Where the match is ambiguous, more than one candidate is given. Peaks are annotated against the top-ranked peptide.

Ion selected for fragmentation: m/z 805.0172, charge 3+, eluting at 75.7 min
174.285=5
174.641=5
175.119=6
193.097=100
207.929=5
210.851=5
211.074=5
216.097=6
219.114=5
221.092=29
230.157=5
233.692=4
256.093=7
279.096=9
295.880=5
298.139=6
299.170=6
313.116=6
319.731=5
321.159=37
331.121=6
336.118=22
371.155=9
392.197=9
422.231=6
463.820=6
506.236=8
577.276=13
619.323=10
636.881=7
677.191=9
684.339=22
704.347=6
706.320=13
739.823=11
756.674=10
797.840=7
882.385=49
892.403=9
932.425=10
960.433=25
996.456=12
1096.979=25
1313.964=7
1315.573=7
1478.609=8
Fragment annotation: 321.159 (y2+) | 392.197 (y3+) | 506.236 (y4+) | 577.276 (y5+) | 706.320 (y6+) | 892.403 (y7+) | 739.823 (y13++) | 882.385 (y16++) | 960.433 (y18++) | 1096.979 (y21++) | 221.092 (b2+) | 336.118 (b3+) | 193.097 (a2+) | 216.097 (int. SAG) | 279.096 (int. YD)
Likeliest peptide: GYDSAGVGLDGGNDKDWEANAC[+71.0371]K
P(correct): 75%
Alternatives: anything else (25%)

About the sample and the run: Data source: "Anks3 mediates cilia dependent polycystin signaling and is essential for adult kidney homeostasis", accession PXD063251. The sample originates from Mus musculus. Digestion protease: trypsin. The measurements were made on Q Exactive Plus.